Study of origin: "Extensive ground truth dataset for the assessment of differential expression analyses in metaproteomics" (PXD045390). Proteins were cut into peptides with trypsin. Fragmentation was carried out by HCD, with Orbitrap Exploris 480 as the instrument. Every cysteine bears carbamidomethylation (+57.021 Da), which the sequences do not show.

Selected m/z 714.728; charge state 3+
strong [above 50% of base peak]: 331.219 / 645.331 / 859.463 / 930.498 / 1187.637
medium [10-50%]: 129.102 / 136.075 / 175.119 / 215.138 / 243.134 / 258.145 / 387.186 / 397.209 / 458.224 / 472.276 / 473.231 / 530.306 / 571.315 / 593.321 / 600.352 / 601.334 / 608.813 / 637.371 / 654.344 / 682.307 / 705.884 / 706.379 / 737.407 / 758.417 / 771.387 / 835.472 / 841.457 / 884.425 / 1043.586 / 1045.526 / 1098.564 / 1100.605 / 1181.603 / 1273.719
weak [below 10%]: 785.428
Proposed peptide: TGKDAPAVEPLNIVHGALPSR
Reliability: very likely, 90%
Runners-up: n/a
Matched intensity: 22%
Stretches of unproven order: T1-A5, P6-E9, P10-V14, G16-S20
Fragment ions:
y1 +R: 175.12
y6: 600.35
y7 +H: 737.41
y12: 1273.72
y12^2: 637.37
y16^2: 835.47
b5: 473.23
b13-NH3^2: 645.33
internal-PAVE: 397.21